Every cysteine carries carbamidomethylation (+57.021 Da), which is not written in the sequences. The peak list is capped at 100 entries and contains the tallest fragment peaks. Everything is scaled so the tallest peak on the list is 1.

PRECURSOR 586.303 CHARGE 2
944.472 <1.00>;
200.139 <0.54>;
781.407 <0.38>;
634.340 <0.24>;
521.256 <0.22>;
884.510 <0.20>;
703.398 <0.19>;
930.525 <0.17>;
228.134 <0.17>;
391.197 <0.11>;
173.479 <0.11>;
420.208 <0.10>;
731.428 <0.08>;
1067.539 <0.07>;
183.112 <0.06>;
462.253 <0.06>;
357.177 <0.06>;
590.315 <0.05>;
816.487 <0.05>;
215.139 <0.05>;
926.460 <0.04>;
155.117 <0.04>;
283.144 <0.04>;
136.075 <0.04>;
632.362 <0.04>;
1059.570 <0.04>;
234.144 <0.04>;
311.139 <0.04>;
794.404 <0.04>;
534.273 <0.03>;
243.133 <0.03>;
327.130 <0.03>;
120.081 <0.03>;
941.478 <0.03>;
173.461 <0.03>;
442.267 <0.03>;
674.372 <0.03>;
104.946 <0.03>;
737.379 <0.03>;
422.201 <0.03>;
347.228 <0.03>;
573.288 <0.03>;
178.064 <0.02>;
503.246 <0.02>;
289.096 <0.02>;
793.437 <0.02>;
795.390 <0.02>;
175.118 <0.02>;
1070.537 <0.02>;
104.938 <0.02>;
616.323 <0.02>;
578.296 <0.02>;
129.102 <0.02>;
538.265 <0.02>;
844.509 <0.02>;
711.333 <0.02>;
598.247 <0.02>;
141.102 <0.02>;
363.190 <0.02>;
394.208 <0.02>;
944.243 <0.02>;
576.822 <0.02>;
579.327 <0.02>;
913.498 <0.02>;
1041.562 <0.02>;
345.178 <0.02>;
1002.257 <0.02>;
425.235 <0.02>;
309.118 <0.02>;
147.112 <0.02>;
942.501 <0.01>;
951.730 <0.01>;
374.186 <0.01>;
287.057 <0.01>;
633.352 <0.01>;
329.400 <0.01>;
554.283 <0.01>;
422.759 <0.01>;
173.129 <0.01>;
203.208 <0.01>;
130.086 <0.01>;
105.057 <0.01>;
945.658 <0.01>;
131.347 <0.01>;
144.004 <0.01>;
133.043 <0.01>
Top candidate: NIYFITGESK, 99%
Mods: none | Elemental formula: C54H82N12O17 | Explained intensity: 59% | Bond coverage: 8 of 9 | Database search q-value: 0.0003 | Species: Schizosaccharomyces japonicus | Precursor neutral mass: 1170.591 Da | Order not fixed by the main ion series: N1-I2
Marked peaks:
147.112 → y1
234.144 → y2
363.190 → y3
420.208 → y4
521.256 → y5
634.340 → y6
781.407 → y7
944.472 → y8
228.134 → b2
391.197 → b3
538.265 → b4
129.102 → y1-18
130.086 → y1-17
345.178 → y3-18
503.246 → y5-18
616.323 → y6-18
926.460 → y8-18
200.139 → a2
215.139 → int. IT
283.144 → int. YF-28
311.139 → int. YF
120.081 → F immonium
136.075 → Y immonium

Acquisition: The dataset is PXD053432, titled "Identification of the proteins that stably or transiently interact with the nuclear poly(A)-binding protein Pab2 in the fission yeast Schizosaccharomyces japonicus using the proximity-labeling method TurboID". The sample was sourced from Schizosaccharomyces japonicus. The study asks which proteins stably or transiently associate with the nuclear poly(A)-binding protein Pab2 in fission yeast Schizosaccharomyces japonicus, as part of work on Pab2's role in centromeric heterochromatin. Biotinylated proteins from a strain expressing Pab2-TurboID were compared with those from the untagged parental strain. The digesting enzyme was trypsin. Note that the data were acquired on Orbitrap Fusion with HCD fragmentation.